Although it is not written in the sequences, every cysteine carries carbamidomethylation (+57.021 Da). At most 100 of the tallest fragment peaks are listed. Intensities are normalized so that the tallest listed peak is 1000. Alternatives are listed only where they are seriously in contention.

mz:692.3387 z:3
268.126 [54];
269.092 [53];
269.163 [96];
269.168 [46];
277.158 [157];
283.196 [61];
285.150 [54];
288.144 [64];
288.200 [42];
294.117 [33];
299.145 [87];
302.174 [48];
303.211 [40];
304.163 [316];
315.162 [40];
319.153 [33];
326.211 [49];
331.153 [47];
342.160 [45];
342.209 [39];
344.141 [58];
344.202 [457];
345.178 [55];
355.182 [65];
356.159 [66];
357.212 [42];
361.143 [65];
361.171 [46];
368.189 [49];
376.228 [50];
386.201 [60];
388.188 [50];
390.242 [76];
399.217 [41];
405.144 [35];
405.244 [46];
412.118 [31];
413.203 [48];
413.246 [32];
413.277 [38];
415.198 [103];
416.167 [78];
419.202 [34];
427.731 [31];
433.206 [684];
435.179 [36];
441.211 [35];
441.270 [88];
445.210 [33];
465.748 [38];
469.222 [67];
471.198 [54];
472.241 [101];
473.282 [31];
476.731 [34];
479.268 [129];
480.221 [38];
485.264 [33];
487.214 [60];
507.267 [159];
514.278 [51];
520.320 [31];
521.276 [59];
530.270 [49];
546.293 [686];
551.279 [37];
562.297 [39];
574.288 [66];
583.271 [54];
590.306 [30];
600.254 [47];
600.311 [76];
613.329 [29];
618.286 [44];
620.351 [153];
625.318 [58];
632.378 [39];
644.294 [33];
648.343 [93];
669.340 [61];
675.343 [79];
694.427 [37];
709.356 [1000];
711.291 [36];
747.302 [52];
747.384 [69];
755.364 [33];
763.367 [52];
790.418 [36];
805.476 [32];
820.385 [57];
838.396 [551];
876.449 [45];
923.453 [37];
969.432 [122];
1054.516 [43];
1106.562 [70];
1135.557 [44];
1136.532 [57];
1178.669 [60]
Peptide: MVLYLKDDQMEYLEER
Probability: 99%
Error: +9.2 ppm
Cleavages seen: 9 of 15
Precursor neutral mass: 2073.994 Da
Residues the ladder does not order: M1-L3, K6-Q9, E15-R16
Identified fragments:
y2	304.16
y3	433.21
y4	546.29
y5	709.36
y5²⁺	355.18
y6	838.40
y7	969.43
b3	344.20
b4	507.27
b5	620.35
b9	1106.56
y3-H2O	415.20
y6-H2O	820.39
a4	479.27
internal LY	277.16
internal LKD	357.21
internal VLY	376.23
internal LYL	390.24
internal LKDD	472.24
internal KDDQ	487.21

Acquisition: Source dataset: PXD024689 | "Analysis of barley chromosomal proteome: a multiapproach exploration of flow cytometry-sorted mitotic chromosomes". The origin of the sample is Hordeum vulgare. Conditions of this sample: strain: Morex. Digestion was done with trypsin. Instrument for these spectra: maXis.